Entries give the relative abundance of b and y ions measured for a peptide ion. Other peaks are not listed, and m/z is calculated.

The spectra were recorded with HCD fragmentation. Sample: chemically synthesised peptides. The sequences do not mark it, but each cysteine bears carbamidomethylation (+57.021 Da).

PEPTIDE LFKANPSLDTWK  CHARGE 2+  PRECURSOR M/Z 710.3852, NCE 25
147.11|8% "y1"
261.16|12% "b2"
333.19|6% "y2"
375.20|3% "y6++"
389.25|9% "b3"
434.24|16% "y3"
460.29|25% "b4"
544.29|1% "b10++"
549.27|7% "y4"
574.33|31% "b5"
580.31|100% "y10++"
637.33|1% "b11++"
653.84|30% "y11++"
662.35|2% "y5"
671.39|2% "b6"
749.38|4% "y6"
758.42|1% "b7"
846.44|59% "y7"
871.50|2% "b8"
960.48|34% "y8"
986.53|9% "b9"
1031.52|52% "y9"
1087.58|3% "b10"
1159.61|16% "y10"
1273.66|3% "b11"

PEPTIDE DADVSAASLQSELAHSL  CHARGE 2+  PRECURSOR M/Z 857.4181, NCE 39
110.07|34% "imm. H"
132.10|4% "y1"
187.07|59% "b2"
219.13|2% "y2"
302.10|100% "b3"
356.19|37% "y3"
401.17|5% "b4"
427.23|9% "y4"
488.20|4% "b5"
540.31|7% "y5"
559.24|2% "b6"
669.36|2% "y6"
756.39|6% "y7"
884.45|2% "y8"
997.53|2% "y9"
1084.56|4% "y10"
1155.60|3% "y11"
1313.67|2% "y13"

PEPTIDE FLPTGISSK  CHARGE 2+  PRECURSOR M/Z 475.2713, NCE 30
147.11|2% "y1"
234.14|2% "y2"
261.16|13% "b2"
321.18|8% "y3"
345.20|83% "y7++"
434.26|1% "y4"
491.28|16% "y5"
592.33|22% "y6"
689.38|100% "y7"
802.47|1% "y8"

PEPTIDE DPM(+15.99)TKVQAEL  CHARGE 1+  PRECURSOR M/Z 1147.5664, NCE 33
213.09|4% "b2"
360.12|44% "b3"
460.24|6% "y4"
461.17|85% "b4"
589.27|54% "b5"
687.40|34% "y6"
688.33|100% "b6"
788.45|26% "y7"
816.39|32% "b7"
887.43|23% "b8"
935.49|8% "y8"
1016.47|17% "b9"
1032.54|65% "y9"

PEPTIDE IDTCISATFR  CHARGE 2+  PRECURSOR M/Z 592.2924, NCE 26
175.12|3% "y1"
229.12|32% "b2"
322.19|4% "y2"
330.17|11% "b3"
423.24|10% "y3"
427.71|7% "y7++"
478.24|47% "y8++"
490.20|15% "b4"
494.27|19% "y4"
535.75|2% "y9++"
581.30|100% "y5"
603.28|7% "b5"
690.31|2% "b6"
694.39|52% "y6"
854.42|28% "y7"
955.47|35% "y8"
1070.49|26% "y9"

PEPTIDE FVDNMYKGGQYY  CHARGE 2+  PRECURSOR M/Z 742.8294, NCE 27
182.08|31% "y1"
247.14|54% "b2"
345.14|53% "y2"
362.17|20% "b3"
476.21|15% "b4"
562.25|10% "y9++"
570.76|6% "b10++"
607.25|19% "b5"
652.29|7% "b11++"
715.34|42% "y6"
770.32|10% "b6"
878.40|76% "y7"
955.43|4% "b8"
1009.44|26% "y8"
1012.46|11% "b9"
1123.49|44% "y9"
1140.51|47% "b10"
1238.51|100% "y10"
1303.58|9% "b11"
1337.58|8% "y11"

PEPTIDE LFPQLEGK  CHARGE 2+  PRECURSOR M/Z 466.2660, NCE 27
204.13|4% "y2"
261.16|15% "b2"
333.18|3% "y3"
336.19|70% "y6++"
409.72|3% "y7++"
446.26|8% "y4"
574.32|4% "y5"
671.37|100% "y6"
818.44|3% "y7"

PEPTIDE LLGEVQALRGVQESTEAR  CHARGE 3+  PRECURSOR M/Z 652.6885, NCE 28
227.18|11% "b2"
246.16|2% "y2"
284.20|2% "b3"
413.24|3% "b4"
563.28|2% "y5"
566.79|2% "y10++"
623.33|3% "y11++"
658.85|7% "y12++"
692.32|2% "y6"
722.88|20% "y13++"
772.41|19% "y14++"
820.38|2% "y7"
836.93|6% "y15++"
865.45|100% "y16++"
921.99|13% "y17++"
976.47|1% "y9"

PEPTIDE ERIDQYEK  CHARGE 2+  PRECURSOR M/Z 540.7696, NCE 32
147.11|67% "y1"
276.16|27% "y2"
286.15|9% "b2"
321.66|9% "b5++"
439.22|12% "y3"
476.25|30% "y7++"
514.26|73% "b4"
567.28|21% "y4"
642.32|79% "b5"
682.30|9% "y5"
795.39|12% "y6"
805.38|76% "b6"
934.43|100% "b7"

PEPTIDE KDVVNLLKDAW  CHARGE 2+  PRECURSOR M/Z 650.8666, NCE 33
205.10|100% "y1"
244.13|13% "b2"
276.13|8% "y2"
343.20|11% "b3"
391.16|1% "y3"
442.27|7% "b4"
513.30|10% "b9++"
519.26|16% "y4"
548.82|13% "b10++"
556.31|2% "b5"
632.34|9% "y5"
669.39|7% "b6"
745.42|4% "y6"
782.48|11% "b7"
859.47|7% "y7"
910.57|2% "b8"
958.54|3% "y8"
1025.60|3% "b9"
1057.60|2% "y9"
1096.64|3% "b10"
1172.63|3% "y10"

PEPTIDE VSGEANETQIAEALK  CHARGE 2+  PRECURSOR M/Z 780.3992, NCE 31
147.11|45% "y1"
187.11|35% "b2"
244.13|12% "b3"
260.20|43% "y2"
331.23|61% "y3"
373.17|26% "b4"
444.21|15% "b5"
460.28|42% "y4"
531.31|81% "y5"
558.25|11% "b6"
644.40|51% "y6"
687.29|5% "b7"
730.86|11% "y14++"
772.46|33% "y7"
788.34|4% "b8"
873.50|100% "y8"
916.40|5% "b9"
1002.55|56% "y9"
1029.48|12% "b10"
1100.52|4% "b11"
1116.59|97% "y10"
1187.63|69% "y11"
1316.67|4% "y12"
1373.69|15% "y13"
1460.72|11% "y14"

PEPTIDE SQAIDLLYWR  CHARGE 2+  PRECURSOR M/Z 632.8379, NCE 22
175.12|8% "y1"
216.10|100% "b2"
287.14|72% "b3"
361.20|20% "y2"
400.22|25% "b4"
515.25|12% "b5"
524.26|43% "y3"
589.32|4% "y9++"
628.33|13% "b6"
637.35|29% "y4"
741.41|13% "b7"
750.43|18% "y5"
865.46|74% "y6"
904.48|6% "b8"
978.54|43% "y7"
1049.58|92% "y8"
1090.56|2% "b9"

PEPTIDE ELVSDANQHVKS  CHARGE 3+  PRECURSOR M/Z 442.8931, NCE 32
106.05|20% "y1"
234.14|81% "y2"
243.13|42% "b2"
333.21|21% "y3"
356.69|10% "y6++"
392.21|52% "y7++"
449.72|48% "y8++"
470.27|35% "y4"
493.24|100% "y9++"
542.77|10% "y10++"
598.33|12% "y5"
712.37|29% "y6"
783.41|40% "y7"
898.44|27% "y8"
985.47|32% "y9"

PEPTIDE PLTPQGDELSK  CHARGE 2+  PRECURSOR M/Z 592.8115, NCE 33
147.11|5% "y1"
211.14|69% "b2"
234.14|10% "y2"
312.19|38% "b3"
347.23|4% "y3"
437.22|29% "y8++"
476.27|8% "y4"
487.74|10% "y9++"
591.30|2% "y5"
648.32|20% "y6"
776.38|9% "y7"
838.39|5% "b8"
873.43|100% "y8"
974.48|43% "y9"
1087.56|9% "y10"